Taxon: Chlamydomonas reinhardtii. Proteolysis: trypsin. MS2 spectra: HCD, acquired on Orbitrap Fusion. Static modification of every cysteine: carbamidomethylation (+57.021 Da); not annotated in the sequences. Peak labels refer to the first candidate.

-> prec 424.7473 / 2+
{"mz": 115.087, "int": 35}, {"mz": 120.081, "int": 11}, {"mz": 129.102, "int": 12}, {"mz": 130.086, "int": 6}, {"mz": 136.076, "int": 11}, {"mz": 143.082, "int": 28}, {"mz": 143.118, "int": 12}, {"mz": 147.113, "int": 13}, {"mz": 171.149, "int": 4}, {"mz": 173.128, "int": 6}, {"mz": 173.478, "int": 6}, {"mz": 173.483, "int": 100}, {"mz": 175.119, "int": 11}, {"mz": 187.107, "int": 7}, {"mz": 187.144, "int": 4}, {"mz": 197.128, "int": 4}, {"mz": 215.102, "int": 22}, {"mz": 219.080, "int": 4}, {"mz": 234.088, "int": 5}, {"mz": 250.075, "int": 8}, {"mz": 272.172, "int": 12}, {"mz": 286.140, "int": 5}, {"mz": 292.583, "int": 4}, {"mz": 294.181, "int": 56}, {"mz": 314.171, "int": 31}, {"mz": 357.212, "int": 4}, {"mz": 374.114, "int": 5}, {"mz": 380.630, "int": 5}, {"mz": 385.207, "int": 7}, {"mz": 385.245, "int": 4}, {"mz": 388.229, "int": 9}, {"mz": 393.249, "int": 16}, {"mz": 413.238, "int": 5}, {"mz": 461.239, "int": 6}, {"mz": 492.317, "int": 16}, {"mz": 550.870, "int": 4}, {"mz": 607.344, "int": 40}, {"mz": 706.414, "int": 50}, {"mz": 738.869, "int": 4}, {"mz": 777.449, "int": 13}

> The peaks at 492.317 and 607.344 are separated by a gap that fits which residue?
For a gap of 115.027, the match is aspartate (D), with residue mass 115.027.

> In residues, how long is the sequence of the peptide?
Peptide length = 8 residues.

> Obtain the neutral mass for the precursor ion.
847.480 Da, from (m/z − 1.00728) × 2.

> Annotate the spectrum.
m/z 115.087: a2
m/z 120.081: imm(F)
m/z 129.102: y1-H2O
m/z 130.086: y1-NH3
m/z 143.082: b2
m/z 147.113: y1
m/z 187.107: internal-VD-CO
m/z 215.102: internal-VD
m/z 286.140: internal-AVD
m/z 294.181: y2
m/z 314.171: internal-VDV
m/z 385.207: internal-AVDV
m/z 393.249: y3
m/z 413.238: internal-VDVV
m/z 461.239: internal-DVVF
m/z 492.317: y4
m/z 607.344: y5
m/z 706.414: y6
m/z 777.449: y7

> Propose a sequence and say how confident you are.
#1 AAVDVVFK (high)

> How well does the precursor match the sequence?
theoretical_mz=424.7475; error=-0.4 ppm.

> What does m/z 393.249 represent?
The peak at m/z 393.249 belongs to y3, i.e. the last 3 residues (VFK), charge 1+.

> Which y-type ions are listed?
y1, y2, y3, y4, y5, y6 and y7.